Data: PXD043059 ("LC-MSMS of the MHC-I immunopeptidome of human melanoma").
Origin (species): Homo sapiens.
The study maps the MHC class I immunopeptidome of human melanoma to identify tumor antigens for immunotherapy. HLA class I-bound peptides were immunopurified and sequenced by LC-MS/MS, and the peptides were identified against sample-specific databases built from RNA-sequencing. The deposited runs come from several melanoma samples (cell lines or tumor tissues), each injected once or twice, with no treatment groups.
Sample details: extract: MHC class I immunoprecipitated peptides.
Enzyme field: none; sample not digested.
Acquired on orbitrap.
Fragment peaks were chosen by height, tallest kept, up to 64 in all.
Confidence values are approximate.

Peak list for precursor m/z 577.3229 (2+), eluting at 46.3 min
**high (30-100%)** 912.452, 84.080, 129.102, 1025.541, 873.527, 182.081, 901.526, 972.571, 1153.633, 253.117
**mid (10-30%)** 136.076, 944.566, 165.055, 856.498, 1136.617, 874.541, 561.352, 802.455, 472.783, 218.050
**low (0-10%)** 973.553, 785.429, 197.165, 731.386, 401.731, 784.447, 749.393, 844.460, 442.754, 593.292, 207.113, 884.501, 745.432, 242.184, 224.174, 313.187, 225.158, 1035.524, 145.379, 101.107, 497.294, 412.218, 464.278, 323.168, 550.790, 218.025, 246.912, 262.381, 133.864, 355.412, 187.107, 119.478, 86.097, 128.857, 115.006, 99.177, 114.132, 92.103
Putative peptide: KLYRPGSVAY
Conf.: very strong
Precursor mass error: +1.8 ppm
Matched intensity: 75%
Stretches of unproven order: P5-S7
Fragment ions:
182.08,y1
253.12,y2
593.29,y6
749.39,y7
912.45,y8
1025.54,y9
242.18,b2
561.35,b4
802.46,b7
401.73,b7++
901.53,b8
972.57,b9
731.39,y7-H2O
224.17,b2-H2O
225.16,b2-NH3
784.45,b7-H2O
785.43,b7-NH3
884.50,b8-NH3
442.75,b8-NH3++
101.11,a1
873.53,a8
944.57,a9
1153.63,parent
187.11,internal-SV
412.22,internal-PGSVA
84.08,imm. K-NH3
86.10,imm. L/I
136.08,imm. Y